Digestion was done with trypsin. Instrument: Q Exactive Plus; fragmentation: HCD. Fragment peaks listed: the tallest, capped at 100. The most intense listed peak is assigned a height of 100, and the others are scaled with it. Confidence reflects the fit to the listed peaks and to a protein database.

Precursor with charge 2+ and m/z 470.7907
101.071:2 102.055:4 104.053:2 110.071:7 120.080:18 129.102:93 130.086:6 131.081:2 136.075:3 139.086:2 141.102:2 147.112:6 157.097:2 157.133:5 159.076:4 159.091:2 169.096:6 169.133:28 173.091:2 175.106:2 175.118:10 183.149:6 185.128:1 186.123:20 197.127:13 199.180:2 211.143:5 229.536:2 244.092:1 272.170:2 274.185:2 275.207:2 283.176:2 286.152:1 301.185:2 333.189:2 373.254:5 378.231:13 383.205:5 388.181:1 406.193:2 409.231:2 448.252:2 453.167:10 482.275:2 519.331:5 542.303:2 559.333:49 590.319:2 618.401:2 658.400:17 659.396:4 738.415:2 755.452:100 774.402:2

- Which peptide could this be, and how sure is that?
  GKPVWVVR (99%)

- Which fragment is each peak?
  175.118 is y1, 274.185 is y2, 373.254 is y3, 559.333 is y4, 658.400 is y5, 755.452 is y6, 378.231 is y6²⁺, 186.123 is b2, 283.176 is b3, 542.303 is y4-NH3, 169.096 is b2-NH3, 169.133 is internal PV-CO, 197.127 is internal PV, 286.152 is internal VW, 383.205 is internal PVW, 482.275 is internal PVWV, 159.091 is imm(W)

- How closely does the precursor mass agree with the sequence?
  Error in ppm: +1.5 (calculated m/z 470.7900).

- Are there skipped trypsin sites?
  It has none.

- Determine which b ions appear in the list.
  b2 and b3.

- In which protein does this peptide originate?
  Ubiquinol-cytochrome c reductase iron-sulfur subunit (VC_0573, Q9KUE8), residues 69 to 76.